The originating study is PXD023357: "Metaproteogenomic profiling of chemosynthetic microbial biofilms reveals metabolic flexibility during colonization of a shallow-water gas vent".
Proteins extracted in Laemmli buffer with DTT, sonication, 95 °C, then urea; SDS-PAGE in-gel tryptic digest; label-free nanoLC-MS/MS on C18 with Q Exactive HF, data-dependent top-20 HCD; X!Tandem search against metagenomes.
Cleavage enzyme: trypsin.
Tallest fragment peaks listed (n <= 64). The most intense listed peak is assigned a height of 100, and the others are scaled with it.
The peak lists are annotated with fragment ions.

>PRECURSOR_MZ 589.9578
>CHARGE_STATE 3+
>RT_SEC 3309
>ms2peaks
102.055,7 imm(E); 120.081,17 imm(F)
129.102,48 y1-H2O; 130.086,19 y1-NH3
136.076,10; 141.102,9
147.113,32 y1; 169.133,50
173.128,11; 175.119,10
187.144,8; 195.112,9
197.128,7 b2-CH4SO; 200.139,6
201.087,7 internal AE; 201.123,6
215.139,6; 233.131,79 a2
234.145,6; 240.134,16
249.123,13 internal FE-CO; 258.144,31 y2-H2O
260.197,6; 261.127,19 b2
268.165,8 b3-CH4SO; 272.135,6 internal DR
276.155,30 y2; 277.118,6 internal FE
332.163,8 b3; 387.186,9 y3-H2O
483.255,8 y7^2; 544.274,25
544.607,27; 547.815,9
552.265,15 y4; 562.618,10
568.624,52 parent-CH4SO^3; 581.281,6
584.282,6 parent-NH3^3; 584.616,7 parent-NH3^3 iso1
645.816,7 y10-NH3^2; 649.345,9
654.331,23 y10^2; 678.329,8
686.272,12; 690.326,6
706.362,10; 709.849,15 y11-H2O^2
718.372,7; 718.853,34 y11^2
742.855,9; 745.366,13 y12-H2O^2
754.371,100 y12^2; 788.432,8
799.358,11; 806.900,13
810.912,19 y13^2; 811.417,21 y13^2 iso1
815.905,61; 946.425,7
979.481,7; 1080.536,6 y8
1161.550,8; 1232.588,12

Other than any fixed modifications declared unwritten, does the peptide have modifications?
Affirmative: oxidation on M1.

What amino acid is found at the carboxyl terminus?
Residue: lysine (K).

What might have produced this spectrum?
M[Oxidation]LAENIDREKFEEK 99%

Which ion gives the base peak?
m/z: 754.371 | Ion: y12^2 | Description: the last 12 residues (AENIDREKFEEK), charge 2+

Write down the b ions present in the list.
b2 and b3.